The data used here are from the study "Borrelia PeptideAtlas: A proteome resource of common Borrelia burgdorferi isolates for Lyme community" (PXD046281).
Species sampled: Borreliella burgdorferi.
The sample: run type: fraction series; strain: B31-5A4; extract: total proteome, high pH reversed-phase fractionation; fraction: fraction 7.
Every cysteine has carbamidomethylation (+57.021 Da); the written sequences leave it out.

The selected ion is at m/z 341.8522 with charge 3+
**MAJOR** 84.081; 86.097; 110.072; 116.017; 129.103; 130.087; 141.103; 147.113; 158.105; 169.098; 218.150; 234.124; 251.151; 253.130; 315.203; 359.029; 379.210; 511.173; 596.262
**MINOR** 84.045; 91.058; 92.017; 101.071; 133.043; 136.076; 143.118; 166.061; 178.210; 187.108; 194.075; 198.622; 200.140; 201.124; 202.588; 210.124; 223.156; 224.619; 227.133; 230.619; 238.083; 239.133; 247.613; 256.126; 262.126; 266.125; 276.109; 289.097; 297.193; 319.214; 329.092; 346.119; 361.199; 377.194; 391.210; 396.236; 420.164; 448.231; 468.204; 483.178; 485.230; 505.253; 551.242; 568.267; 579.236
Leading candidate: LHQCGLPAK 99%
Modified residues: only the fixed ones
Monoisotopic mass: 1022.5331 Da
Precursor error: +1.6 ppm
Matched intensity: 75%
Measured neutral mass: 1022.535 Da
Ions assigned:
- 84.05: imm. Q-NH3
- 84.08: imm. K-NH3
- 86.10: imm. L/I
- 101.07: imm. Q
- 110.07: imm. H
- 129.10: y1-H2O
- 130.09: y1-NH3
- 133.04: imm. C(cam)
- 141.10: internal PA-CO
- 147.11: y1
- 158.11: y3²⁺
- 169.10: internal PA
- 200.14: y2-H2O
- 201.12: y2-NH3
- 218.15: y2
- 223.16: a2
- 251.15: b2
- 266.13: internal HQ
- 289.10: internal QC
- 297.19: y3-H2O
- 315.20: y3
- 346.12: internal QCG
- 361.20: b3-H2O
- 379.21: b3
- 483.18: internal HQCG
- 568.27: a5
- 579.24: b5-NH3
- 596.26: b5